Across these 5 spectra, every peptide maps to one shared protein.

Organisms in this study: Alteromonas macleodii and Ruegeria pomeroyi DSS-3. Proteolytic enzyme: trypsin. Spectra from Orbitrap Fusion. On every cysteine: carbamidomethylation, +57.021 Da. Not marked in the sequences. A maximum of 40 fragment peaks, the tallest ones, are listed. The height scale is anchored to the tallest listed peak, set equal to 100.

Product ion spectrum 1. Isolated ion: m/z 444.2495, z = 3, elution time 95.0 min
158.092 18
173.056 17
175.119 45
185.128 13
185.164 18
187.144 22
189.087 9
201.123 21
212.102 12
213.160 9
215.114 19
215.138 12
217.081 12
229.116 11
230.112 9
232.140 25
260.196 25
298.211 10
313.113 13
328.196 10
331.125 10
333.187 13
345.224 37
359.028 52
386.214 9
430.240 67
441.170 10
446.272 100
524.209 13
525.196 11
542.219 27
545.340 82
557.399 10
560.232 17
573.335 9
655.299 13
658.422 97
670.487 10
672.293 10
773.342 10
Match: DGGTQTILVTLGR
Confidence: 0.99
Interpreted peaks: y1 +R (175.12); y2 +G (232.14); y3 +L (345.22); y4 +T (446.27); y5 +V (545.34); y6 +L (658.42); b2 +DG (173.06); b4 +GT (331.13); b6 +QT (560.23); y1-NH3 (158.09); y2-NH3 (215.11); y3-NH3 (328.20); b4-H2O (313.11); b5-H2O (441.17); b6-H2O (542.22); b7-H2O (655.30); internal-LV-CO (185.16); internal-TI-CO (187.14); internal-VT (201.12); internal-TQ-H2O (212.10); internal-LV (213.16); internal-TI (215.14); internal-TQ (230.11)

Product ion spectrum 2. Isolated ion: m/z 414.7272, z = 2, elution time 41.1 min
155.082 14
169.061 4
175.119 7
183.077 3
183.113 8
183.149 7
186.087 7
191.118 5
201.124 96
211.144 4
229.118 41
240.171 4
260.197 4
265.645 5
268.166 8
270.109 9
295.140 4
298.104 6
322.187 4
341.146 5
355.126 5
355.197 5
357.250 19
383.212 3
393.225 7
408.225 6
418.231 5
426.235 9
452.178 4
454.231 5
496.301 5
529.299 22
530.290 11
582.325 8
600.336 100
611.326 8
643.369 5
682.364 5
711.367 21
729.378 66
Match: VEADGPLK
Confidence: 0.99
Interpreted peaks: y2 +LK (260.20); y3 +P (357.25); y5 +DG (529.30); y6 +A (600.34); y7 +E (729.38); b2 +VE (229.12); y6-H2O (582.33); y7-H2O (711.37); a2 (201.12); internal-GP (155.08); internal-PL-CO (183.15); internal-PL (211.14); internal-GPL (268.17); internal-DGP (270.11); internal-ADGP (341.15)

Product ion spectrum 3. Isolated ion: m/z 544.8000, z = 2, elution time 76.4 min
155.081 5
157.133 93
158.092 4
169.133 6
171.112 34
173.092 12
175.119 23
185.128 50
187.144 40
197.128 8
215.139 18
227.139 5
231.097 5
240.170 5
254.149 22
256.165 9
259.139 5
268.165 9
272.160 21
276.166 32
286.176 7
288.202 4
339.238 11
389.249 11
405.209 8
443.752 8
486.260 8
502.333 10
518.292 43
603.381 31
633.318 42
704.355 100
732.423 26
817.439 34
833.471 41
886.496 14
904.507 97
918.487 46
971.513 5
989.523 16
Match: VATLADLETR
Confidence: 0.99
Interpreted peaks: y1 +R (175.12); y2 +T (276.17); y3 +E (405.21); y4 +L (518.29); y5 +D (633.32); y6 +A (704.36); y7 +L (817.44); y8 +T (918.49); y9 +A (989.52); b2 +VA (171.11); b3 +T (272.16); y1-NH3 (158.09); y2-NH3 (259.14); y9-H2O (971.51); y9-H2O^2 (486.26); b3-H2O (254.15); internal-AT-H2O (155.08); internal-AT (173.09); internal-TL-CO (187.14); internal-TL-H2O (197.13); internal-TL (215.14); internal-ET (231.10); internal-ATL-H2O (268.17); internal-ATL (286.18)
Another precursor seems to contribute: AIATETLTLR (2+, m/z 544.82): b2 (185.13); b3 (256.17); y2 (288.20); y3 (389.25); y4 (502.33); y5 (603.38); y6 (732.42); y7 (833.47); y8 (904.51)

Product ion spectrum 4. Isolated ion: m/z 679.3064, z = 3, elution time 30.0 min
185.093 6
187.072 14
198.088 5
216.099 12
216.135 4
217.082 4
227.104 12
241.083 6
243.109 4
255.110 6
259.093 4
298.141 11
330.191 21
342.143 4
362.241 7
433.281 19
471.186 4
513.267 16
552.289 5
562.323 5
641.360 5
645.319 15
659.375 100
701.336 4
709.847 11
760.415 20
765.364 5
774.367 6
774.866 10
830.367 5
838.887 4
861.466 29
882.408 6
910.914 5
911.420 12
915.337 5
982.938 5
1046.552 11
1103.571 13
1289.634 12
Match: AGSGSEEEGEGGQTTPEASKK
Confidence: 0.99
Interpreted peaks: y3 +SKK (362.24); y4 +A (433.28); y5 +E (562.32); y6 +P (659.38); y6^2 (330.19); y7 +T (760.42); y8 +T (861.47); y10 +GQ (1046.55); y11 +G (1103.57); y11^2 (552.29); y13 +GE (1289.63); y13^2 (645.32); y14^2 +E (709.85); y15^2 +E (774.37); y16^2 +E (838.89); y17^2 +S (882.41); y18^2 +G (910.91); y20^2 +GS (982.94); b3 +AGS (216.10); y6-H2O (641.36); y14-NH3^2 (701.34); y15-H2O^2 (765.36); y16-NH3^2 (830.37); b3-H2O (198.09); b4-H2O (255.11); b5-H2O (342.14); b6-H2O (471.19); b10-H2O (915.34); internal-EG (187.07); internal-SK (216.14); internal-SE (217.08); internal-PE (227.10); internal-EE-H2O (241.08); internal-GGQ (243.11); internal-EE (259.09); internal-PEA (298.14); internal-PEASK (513.27); y15^2 13C (774.87)

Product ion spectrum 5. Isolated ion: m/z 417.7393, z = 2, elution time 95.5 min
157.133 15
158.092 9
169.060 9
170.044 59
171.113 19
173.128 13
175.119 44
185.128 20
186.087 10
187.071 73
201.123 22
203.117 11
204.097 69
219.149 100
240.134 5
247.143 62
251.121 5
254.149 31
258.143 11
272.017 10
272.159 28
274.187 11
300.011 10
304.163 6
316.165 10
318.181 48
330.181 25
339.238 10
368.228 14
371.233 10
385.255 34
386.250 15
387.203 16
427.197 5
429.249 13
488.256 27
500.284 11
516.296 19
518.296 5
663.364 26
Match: FVALSLGQ
Confidence: 0.98
Interpreted peaks: y2 +GQ (204.10); b2 +FV (247.14); b3 +A (318.18); b5 +LS (518.30); y2-H2O (186.09); y2-NH3 (187.07); b5-H2O (500.28); a2 (219.15); internal-SLG-H2O (240.13); internal-ALS-H2O (254.15); internal-SLG (258.14); internal-ALS (272.16)

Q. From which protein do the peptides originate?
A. Probable periplasmic serine endoprotease DegP-like (SPO1333, Q5LTS9, Ruegeria pomeroyi).

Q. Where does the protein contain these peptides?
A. VEADGPLK (149-156), DGGTQTILVTLGR (349-361), AGSGSEEEGEGGQTTPEASKK (368-388), VATLADLETR (445-454), FVALSLGQ (478-485).

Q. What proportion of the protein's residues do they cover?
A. Of 485 residues, they cover 60 (12%).